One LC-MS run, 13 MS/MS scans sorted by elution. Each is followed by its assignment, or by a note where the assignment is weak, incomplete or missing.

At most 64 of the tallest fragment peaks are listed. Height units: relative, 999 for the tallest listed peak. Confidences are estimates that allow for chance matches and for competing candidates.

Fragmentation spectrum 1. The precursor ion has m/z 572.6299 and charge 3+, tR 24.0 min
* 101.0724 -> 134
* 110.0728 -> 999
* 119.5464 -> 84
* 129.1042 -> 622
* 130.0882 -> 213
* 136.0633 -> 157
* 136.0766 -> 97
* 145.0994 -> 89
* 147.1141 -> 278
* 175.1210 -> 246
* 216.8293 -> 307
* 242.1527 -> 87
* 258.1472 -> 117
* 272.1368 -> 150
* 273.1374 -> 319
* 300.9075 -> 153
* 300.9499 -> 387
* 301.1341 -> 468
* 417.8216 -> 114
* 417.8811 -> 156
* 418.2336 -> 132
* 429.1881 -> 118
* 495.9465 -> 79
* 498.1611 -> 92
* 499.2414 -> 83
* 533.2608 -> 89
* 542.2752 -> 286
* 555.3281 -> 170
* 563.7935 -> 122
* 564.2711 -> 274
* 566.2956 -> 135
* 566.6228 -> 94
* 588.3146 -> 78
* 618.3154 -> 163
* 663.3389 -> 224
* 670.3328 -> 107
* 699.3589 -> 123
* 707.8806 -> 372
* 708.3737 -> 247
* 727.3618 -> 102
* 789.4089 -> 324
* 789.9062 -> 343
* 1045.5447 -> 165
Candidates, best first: {"HYGALQGQNKAEAAEK selected as M+1": 0.99}
Elemental formula: C73H115N23O25; Measured neutral mass: 1714.868 Da (M+1 peak); Order taken from the database: G3-A4, Q8-K10, A11-E12, A13-E15
Interpreted peaks: 147.11 is y1 | 418.23 is y4 | 618.32 is y6 | 1045.54 is y10 | 707.88 is y14 2+ | 789.41 is y15 2+ | 301.13 is b2 | 429.19 is b4 | 542.28 is b5 | 670.33 is b6 | 727.36 is b7 | 129.10 is y1-H2O | 130.09 is y1-NH3 | 258.15 is y2-H2O | 699.36 is y14-NH3 2+ | 273.14 is a2 | 566.30 is prec-H2O 3+ | 566.62 is prec-NH3 3+ | 242.15 is internal-LQ | 101.07 is imm. Q | 110.07 is imm. H | 136.08 is imm. Y | 789.91 is y15 2+ 13C

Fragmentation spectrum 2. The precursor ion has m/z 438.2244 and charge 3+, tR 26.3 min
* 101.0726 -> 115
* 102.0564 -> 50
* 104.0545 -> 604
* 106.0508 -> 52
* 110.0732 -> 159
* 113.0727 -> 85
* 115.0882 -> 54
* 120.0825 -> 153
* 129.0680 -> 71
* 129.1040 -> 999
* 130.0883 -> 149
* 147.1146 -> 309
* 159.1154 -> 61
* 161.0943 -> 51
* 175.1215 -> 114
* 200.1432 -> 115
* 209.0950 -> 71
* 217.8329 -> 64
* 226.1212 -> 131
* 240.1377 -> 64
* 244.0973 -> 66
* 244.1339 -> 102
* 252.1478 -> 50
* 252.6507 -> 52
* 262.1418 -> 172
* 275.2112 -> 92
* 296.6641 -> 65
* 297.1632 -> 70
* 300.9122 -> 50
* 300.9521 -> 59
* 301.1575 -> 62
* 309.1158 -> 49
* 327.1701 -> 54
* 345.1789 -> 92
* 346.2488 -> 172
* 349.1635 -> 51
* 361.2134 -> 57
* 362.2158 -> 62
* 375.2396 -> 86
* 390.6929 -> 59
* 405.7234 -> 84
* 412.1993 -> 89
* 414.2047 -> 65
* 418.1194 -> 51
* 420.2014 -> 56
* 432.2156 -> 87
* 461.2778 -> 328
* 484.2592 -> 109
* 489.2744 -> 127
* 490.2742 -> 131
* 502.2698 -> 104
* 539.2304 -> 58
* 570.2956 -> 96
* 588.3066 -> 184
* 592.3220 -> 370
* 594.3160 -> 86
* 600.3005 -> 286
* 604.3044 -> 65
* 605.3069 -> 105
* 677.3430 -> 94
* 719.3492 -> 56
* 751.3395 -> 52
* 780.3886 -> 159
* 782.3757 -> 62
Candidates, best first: {"DKTSVGMMDAKK selected as M+2": 0.90}
Elemental formula: C53H95N15O19S2; Measured neutral mass: 1311.651 Da (M+2 peak); Order taken from the database: D1-K2
Interpreted peaks: 147.11 is y1 | 275.21 is y2 | 346.25 is y3 | 461.28 is y4 | 592.32 is y5 | 296.66 is y5 2+ | 780.39 is y7 | 390.69 is y7 2+ | 244.13 is b2 | 345.18 is b3 | 432.22 is b4 | 588.31 is b6 | 719.35 is b7 | 129.10 is y1-H2O | 130.09 is y1-NH3 | 226.12 is b2-H2O | 327.17 is b3-H2O | 414.20 is b4-H2O | 570.30 is b6-H2O | 200.14 is internal-AK | 104.05 is imm. M | 297.16 is y5 2+ 13C

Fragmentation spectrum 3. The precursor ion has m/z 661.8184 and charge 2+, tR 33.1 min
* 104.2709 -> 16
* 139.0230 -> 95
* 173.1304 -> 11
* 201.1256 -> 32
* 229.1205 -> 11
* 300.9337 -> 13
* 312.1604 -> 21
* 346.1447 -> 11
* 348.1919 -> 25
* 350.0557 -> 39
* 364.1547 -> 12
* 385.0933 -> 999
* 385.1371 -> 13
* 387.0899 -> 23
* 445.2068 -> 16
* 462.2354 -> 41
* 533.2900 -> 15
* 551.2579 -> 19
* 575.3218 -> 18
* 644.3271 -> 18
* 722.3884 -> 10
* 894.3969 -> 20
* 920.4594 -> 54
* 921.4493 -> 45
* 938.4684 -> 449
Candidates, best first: no confident match
Measured neutral mass: 1321.622 Da

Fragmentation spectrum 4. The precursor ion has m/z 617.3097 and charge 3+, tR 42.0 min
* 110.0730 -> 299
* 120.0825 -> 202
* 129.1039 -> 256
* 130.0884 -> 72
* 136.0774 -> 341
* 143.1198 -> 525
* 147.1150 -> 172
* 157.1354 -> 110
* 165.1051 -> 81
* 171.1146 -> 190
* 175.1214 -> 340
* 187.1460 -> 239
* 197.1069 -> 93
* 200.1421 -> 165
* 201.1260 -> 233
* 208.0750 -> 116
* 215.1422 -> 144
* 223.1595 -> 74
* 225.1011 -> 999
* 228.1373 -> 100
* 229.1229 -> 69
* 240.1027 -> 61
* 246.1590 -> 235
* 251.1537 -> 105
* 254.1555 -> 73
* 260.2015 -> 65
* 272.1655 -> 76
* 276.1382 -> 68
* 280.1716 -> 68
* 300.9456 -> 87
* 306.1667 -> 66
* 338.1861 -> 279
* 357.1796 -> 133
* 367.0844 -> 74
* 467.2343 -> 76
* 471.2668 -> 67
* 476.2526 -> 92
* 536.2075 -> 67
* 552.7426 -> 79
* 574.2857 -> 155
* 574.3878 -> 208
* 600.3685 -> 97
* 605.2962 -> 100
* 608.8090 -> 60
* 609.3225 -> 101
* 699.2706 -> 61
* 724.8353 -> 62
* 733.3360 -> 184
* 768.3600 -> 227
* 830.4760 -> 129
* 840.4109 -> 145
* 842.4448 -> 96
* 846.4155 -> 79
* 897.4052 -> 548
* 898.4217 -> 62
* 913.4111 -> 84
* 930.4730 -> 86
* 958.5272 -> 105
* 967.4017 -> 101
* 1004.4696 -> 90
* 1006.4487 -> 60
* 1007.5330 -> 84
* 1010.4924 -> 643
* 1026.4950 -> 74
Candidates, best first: {"GITINTSH(ox)IEYETEAR": 0.55}
Measured neutral mass: 1848.907 Da
Interpreted peaks: 175.12 is y1 | 246.16 is y2 | 476.25 is y4 | 605.30 is y5 | 768.36 is y6 | 897.41 is y7 | 1010.49 is y8 | 733.34 is y12 2+ | 840.41 is y14 2+ | 171.11 is b2 | 272.17 is b3 | 724.84 is y12-NH3 2+ | 254.16 is b3-H2O | 143.12 is a2 | 110.07 is imm. H | 136.08 is imm. Y

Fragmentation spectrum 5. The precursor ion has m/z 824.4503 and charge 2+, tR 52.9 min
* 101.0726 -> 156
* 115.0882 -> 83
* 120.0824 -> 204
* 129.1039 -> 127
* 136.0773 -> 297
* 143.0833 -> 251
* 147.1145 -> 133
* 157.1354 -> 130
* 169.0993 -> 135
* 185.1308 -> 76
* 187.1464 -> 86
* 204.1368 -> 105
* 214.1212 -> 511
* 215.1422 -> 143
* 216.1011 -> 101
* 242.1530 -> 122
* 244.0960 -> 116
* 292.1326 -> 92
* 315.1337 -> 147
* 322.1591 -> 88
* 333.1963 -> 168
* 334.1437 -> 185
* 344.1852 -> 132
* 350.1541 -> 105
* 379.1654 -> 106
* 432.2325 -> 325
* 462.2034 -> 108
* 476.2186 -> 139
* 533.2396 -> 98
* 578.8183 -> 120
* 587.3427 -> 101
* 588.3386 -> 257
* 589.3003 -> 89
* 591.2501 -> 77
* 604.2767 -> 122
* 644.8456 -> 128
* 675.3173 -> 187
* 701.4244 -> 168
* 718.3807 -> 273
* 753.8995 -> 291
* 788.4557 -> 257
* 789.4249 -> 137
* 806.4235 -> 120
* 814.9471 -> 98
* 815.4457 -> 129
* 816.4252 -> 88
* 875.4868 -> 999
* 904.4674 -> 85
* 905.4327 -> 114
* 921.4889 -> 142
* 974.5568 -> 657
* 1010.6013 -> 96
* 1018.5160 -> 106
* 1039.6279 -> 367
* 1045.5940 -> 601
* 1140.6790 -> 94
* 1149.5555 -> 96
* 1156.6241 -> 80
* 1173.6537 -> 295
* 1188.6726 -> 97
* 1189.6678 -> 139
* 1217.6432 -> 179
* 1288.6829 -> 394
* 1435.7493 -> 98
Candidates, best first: {"QSYQTPQIIEQLAK selected as M+1": 0.85}
Elemental formula: C73H119N19O24; Measured neutral mass: 1646.886 Da (M+1 peak); Order taken from the database: Q1-S2, P6-I8, E10-A13
Interpreted peaks: 147.11 is y1 | 588.34 is y5 | 701.42 is y6 | 1039.63 is y9 | 1140.68 is y10 | 216.10 is b2 | 379.17 is b3 | 129.10 is y1-H2O | 591.25 is b5-NH3 | 101.07 is a1 | 814.95 is prec-H2O 2+ | 815.45 is prec-NH3 2+ | 136.08 is imm. Y

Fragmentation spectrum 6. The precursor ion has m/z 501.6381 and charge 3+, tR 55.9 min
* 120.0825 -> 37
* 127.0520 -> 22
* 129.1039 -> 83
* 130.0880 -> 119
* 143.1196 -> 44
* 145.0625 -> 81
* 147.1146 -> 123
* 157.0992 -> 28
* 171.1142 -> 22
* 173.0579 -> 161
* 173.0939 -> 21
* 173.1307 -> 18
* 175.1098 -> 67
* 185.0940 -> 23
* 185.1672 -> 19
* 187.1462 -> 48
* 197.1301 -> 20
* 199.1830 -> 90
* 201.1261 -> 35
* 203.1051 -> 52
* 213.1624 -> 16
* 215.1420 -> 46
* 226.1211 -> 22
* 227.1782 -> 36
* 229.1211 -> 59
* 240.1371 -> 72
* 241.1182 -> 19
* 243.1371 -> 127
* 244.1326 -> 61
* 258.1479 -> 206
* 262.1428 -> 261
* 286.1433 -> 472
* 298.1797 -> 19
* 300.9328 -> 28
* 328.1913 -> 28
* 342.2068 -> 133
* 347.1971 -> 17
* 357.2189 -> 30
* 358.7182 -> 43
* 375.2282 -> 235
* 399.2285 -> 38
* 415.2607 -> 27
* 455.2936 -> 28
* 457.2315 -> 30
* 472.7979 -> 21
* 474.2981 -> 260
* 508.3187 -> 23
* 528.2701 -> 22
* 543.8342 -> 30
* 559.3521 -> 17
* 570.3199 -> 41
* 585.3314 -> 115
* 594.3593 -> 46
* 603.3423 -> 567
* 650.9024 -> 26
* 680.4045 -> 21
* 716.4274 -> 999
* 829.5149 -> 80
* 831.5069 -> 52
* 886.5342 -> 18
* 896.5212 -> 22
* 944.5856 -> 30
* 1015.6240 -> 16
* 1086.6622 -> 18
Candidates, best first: {"TTLTAAISK(cam)VLAEK": 0.75}
Measured neutral mass: 1501.892 Da
Interpreted peaks: 147.11 is y1 | 347.20 is y3 | 559.35 is y5 | 831.51 is y7 | 944.59 is y8 | 472.80 is y8 2+ | 1015.62 is y9 | 508.32 is y9 2+ | 1086.66 is y10 | 543.83 is y10 2+ | 594.36 is y11 2+ | 650.90 is y12 2+ | 203.11 is b2 | 129.10 is y1-H2O | 130.09 is y1-NH3 | 258.15 is y2-H2O | 185.09 is b2-H2O | 298.18 is b3-H2O | 399.23 is b4-H2O | 175.11 is a2

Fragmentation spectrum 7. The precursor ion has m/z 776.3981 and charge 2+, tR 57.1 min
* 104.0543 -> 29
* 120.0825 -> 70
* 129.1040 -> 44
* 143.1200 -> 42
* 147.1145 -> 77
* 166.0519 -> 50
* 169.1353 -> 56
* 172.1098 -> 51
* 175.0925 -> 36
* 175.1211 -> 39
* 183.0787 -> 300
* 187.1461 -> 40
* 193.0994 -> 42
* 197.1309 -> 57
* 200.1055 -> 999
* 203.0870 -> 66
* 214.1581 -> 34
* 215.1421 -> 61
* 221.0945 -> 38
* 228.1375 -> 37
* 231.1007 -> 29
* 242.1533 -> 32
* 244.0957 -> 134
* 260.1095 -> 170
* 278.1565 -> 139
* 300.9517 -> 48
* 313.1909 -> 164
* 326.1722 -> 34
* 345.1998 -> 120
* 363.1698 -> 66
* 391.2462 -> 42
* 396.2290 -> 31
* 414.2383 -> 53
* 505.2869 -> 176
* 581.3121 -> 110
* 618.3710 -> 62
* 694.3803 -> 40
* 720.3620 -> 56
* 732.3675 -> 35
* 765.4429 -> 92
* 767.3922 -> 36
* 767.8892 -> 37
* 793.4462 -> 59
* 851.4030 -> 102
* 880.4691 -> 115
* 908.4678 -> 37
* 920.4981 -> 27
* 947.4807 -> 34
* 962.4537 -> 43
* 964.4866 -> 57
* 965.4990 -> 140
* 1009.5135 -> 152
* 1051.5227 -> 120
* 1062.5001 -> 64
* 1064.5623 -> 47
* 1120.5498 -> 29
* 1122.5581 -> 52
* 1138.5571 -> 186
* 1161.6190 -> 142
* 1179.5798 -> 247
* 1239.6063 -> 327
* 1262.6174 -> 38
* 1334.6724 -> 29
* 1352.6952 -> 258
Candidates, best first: {"AGDFPVGN(deam)VIFMQR": 0.90}
Elemental formula: C70H106N18O20S; Mass error: +17.1 ppm; Measured neutral mass: 1550.782 Da; Order taken from the database: A1-D3, I10-Q13
Interpreted peaks: 175.12 is y1 | 694.38 is y5 | 793.45 is y6 | 908.47 is y7 | 965.50 is y8 | 1064.56 is y9 | 1161.62 is y10 | 581.31 is y10 2+ | 244.10 is b3 | 732.37 is y13-NH3 2+ | 767.39 is prec-H2O 2+ | 767.89 is prec-NH3 2+ | 104.05 is imm. M | 120.08 is imm. F
Probable second peptide in the scan: AQLTEEDFINIMK, 2+, precursor 776.39. Ions: 147.11 is y1 | 200.11 is b2 | 278.16 is y2 | 313.19 is b3 | 414.24 is b4 | 505.29 is y4 | 618.37 is y5 | 765.44 is y6 | 880.47 is y7 | 1009.51 is y8 | 1138.56 is y9 | 1239.61 is y10 | 1352.70 is y11

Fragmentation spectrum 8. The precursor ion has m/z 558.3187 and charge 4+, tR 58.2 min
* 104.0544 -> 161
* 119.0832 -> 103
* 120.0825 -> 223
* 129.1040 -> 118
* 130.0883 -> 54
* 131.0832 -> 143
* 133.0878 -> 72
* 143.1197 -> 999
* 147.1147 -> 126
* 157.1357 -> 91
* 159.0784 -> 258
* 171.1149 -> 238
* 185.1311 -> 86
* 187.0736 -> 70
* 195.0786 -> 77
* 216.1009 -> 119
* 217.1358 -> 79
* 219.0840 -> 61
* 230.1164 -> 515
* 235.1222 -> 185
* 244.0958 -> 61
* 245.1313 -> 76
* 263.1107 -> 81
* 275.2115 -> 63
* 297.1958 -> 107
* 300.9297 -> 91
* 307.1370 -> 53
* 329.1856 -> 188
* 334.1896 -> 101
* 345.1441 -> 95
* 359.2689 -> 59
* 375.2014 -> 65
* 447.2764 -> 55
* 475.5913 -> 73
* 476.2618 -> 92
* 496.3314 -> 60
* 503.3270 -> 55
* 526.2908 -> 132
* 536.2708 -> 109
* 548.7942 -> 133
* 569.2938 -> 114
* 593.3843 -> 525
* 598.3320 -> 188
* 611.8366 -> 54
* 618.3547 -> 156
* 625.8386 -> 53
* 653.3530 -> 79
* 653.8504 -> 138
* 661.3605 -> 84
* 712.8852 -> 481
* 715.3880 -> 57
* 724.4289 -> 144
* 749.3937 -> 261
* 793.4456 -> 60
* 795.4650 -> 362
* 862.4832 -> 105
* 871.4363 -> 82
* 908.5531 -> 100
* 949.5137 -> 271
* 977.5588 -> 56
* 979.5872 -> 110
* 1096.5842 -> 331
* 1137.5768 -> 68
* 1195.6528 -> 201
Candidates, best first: {"TGGEFGLPHGLAIAIAMPHVIK selected as M+1": 0.99}
Elemental formula: C103H165N27O26S; Measured neutral mass: 2229.246 Da (M+1 peak); Order taken from the database: T1-G2, F5-A12, V20-I21
Interpreted peaks: 147.11 is y1 | 359.27 is y3 | 496.33 is y4 | 593.38 is y5 | 297.20 is y5 2+ | 724.43 is y6 | 795.47 is y7 | 908.55 is y8 | 979.59 is y9 | 159.08 is b2 | 216.10 is b3 | 345.14 is b4 | 1137.58 is b12 | 569.29 is b12 2+ | 625.84 is b13 2+ | 661.36 is b14 2+ | 129.10 is y1-H2O | 130.09 is y1-NH3 | 131.08 is a2 | 244.10 is internal-GGE | 334.19 is internal-PHV | 447.28 is internal-PHVI | 104.05 is imm. M | 120.08 is imm. F

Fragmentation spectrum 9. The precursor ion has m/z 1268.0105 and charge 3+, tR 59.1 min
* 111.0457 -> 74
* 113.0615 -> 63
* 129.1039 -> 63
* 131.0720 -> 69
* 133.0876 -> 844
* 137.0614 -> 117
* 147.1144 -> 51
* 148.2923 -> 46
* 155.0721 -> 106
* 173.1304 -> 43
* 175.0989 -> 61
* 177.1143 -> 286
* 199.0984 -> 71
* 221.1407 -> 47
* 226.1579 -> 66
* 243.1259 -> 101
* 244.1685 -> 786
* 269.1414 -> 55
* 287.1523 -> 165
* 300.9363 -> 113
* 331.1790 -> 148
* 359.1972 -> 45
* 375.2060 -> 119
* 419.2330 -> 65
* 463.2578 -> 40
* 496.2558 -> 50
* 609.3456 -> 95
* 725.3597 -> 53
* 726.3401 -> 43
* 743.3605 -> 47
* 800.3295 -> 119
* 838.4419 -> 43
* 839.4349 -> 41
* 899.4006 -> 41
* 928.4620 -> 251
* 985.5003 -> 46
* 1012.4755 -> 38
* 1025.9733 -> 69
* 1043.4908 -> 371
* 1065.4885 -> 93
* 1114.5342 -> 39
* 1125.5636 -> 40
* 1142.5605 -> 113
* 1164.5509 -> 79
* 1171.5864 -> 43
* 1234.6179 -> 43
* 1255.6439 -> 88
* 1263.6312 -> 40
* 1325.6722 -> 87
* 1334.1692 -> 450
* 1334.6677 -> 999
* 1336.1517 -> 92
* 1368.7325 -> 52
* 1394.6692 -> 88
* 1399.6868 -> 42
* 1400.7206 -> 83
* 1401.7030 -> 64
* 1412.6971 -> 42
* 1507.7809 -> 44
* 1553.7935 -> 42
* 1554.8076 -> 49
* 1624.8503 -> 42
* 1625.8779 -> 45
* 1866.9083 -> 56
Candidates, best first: {"AQGIKPVDIFLTSATHPQNLDDLLDTIDNHREGR selected as M+2": 0.55}
Measured neutral mass: 3801.010 Da (M+2 peak)
Interpreted peaks: 1325.67 is y11 | 1553.79 is y13 | 1012.48 is y17 2+ | 1507.78 is b28-H2O 2+ | 1554.81 is y13 13C

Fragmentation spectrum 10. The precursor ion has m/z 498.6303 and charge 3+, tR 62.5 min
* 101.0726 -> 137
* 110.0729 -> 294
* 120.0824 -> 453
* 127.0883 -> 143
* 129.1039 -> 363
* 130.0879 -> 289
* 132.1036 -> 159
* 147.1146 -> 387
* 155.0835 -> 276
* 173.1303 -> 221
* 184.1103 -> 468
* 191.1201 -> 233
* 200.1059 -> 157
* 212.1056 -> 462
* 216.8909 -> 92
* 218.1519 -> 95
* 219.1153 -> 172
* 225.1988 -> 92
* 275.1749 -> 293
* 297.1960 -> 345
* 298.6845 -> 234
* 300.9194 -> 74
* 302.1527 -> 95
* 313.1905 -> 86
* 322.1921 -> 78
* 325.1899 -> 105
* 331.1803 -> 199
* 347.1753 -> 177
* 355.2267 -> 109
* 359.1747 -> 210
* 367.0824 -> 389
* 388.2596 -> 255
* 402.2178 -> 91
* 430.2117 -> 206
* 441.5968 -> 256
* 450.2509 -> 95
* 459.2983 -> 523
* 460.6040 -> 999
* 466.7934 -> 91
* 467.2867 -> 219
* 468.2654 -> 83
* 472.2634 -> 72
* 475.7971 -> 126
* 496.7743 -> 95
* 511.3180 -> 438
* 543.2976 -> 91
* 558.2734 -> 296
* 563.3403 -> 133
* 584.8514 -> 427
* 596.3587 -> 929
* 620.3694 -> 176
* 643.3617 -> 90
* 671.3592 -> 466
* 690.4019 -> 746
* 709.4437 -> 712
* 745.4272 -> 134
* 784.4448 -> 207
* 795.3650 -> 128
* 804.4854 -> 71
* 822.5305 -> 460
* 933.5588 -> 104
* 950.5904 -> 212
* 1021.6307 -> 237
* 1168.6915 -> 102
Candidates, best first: no reliable match
Measured neutral mass: 1492.869 Da

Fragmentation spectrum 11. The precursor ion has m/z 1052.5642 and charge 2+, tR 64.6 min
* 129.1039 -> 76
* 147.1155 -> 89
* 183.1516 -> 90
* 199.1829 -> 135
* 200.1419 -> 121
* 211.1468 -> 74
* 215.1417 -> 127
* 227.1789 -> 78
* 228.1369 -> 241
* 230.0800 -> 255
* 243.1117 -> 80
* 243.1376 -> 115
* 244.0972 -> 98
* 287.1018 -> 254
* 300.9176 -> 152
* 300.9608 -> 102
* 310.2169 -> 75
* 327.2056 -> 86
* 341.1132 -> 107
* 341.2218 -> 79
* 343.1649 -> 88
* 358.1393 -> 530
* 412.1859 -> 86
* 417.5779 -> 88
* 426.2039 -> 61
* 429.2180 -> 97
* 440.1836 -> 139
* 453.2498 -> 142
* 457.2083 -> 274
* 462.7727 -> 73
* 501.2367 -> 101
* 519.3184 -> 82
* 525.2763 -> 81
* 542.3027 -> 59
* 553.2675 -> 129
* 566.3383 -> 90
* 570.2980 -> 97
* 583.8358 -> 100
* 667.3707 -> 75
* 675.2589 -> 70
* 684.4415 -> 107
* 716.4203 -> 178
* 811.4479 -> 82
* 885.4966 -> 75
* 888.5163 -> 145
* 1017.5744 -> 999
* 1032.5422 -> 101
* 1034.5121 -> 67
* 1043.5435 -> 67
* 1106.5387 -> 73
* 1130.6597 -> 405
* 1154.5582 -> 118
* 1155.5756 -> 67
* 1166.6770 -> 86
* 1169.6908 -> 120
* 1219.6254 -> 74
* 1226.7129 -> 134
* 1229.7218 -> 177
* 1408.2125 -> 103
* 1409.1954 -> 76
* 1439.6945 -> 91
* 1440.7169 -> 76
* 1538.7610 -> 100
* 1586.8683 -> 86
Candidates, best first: {"PINQIVGYLMSGDPAYIPR": 0.85}
Elemental formula: C96H150N24O27S; Mass error: +15.0 ppm; Measured neutral mass: 2103.114 Da; Order taken from the database: P1-I2, N3-Q4, G7-Y8, M10-D13, P14-R19
Interpreted peaks: 716.42 is y6 | 1106.54 is y10 | 1219.63 is y11 | 1439.69 is y13 | 1538.76 is y14 | 211.15 is b2 | 453.25 is b4 | 566.34 is b5 | 885.50 is b8 | 183.15 is a2 | 1043.54 is prec-H2O 2+

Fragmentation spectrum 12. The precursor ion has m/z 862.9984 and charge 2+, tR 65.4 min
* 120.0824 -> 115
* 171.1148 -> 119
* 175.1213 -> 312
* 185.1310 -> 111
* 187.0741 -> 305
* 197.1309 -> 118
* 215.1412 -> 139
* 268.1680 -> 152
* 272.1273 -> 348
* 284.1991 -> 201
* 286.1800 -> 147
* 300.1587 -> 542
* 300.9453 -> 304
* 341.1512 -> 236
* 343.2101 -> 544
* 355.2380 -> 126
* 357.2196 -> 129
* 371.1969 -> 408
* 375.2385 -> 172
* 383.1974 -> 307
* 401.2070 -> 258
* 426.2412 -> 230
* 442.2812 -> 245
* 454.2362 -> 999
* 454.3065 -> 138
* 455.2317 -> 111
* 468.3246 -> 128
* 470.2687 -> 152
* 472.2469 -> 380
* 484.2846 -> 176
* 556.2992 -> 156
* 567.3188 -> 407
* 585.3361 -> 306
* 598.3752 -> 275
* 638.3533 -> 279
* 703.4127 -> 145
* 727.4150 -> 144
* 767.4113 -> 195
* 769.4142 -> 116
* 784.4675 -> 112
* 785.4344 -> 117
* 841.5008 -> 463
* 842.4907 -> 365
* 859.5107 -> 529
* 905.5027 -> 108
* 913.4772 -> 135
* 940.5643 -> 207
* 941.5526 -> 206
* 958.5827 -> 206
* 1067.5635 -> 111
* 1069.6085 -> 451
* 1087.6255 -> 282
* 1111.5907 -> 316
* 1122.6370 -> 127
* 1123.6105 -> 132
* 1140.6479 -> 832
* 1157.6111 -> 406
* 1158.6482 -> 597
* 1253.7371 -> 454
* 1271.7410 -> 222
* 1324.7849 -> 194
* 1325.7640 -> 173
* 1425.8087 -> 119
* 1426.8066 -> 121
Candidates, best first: {"DALTALAE(-h2o)VGVTNLSLR": 0.75, "DALTALAEVGVT(-h2o)NLSLR": 0.05}
Measured neutral mass: 1723.982 Da
Interpreted peaks for the leading candidate: 175.12 is y1 | 375.24 is y3 | 703.41 is y6 | 859.51 is y8 | 958.58 is y9 | 1069.61 is y10 | 1140.65 is y11 | 1253.74 is y12 | 1324.78 is y13 | 1425.81 is y14 | 187.07 is b2 | 300.16 is b3 | 401.21 is b4 | 472.25 is b5 | 767.41 is b8 | 1123.61 is b12 | 585.34 is y5-NH3 | 784.47 is y7-H2O | 841.50 is y8-H2O | 842.49 is y8-NH3 | 940.56 is y9-H2O | 941.55 is y9-NH3 | 1122.64 is y11-H2O | 383.20 is b4-H2O | 454.24 is b5-H2O | 567.32 is b6-H2O | 638.35 is b7-H2O | 185.13 is internal-AL | 197.13 is internal-LT-H2O | 215.14 is internal-LT | 268.17 is internal-ALT-H2O | 286.18 is internal-ALT | 357.22 is internal-ALTA | 1426.81 is y14 13C

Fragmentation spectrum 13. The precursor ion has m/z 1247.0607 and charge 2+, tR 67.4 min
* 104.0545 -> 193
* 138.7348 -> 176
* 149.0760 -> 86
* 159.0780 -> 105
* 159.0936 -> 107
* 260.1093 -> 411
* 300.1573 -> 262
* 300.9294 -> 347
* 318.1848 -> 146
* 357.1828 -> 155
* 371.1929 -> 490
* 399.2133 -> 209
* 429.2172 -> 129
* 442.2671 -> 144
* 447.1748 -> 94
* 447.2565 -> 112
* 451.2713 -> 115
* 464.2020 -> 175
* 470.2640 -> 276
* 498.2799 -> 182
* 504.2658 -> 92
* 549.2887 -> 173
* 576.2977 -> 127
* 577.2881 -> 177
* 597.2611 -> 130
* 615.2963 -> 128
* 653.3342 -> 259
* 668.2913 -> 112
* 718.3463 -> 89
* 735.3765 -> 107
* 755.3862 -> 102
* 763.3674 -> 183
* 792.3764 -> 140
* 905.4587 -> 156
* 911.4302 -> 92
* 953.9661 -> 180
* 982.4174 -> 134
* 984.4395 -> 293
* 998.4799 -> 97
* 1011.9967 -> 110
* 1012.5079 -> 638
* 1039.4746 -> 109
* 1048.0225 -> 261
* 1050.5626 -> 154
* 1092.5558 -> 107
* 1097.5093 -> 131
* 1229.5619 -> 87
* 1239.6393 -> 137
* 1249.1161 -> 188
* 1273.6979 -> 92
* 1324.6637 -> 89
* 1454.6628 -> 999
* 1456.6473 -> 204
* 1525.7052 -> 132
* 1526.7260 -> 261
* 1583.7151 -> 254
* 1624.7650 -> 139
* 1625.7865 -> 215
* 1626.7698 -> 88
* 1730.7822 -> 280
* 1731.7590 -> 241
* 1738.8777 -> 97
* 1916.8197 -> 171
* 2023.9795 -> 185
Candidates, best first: {"MQFGLWFEPEMISEDSDLYR": 0.90}
Elemental formula: C113H161N25O35S2; Mass error: +1.6 ppm; Measured neutral mass: 2492.107 Da; Order taken from the database: M1-Q2, F3-G4, P9-M11, S13-D15, S16-D17, L18-R20
Interpreted peaks: 451.27 is y3 | 653.33 is y5 | 984.44 is y8 | 1097.51 is y9 | 1454.66 is y12 | 1583.72 is y13 | 1730.78 is y14 | 260.11 is b2 | 464.20 is b4 | 577.29 is b5 | 763.37 is b6 | 1039.47 is b8 | 447.17 is b4-NH3 | 549.29 is a5 | 735.38 is a6 | 318.18 is internal-FGL | 504.27 is internal-FGLW | 104.05 is imm. M | 159.09 is imm. W

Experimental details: Sample details: material: bacterial cells; medium: meat simulation medium; time: exponential growth phase. Digestion enzyme: trypsin. Fragment spectra were generated by HCD and measured on Q Exactive HF-X.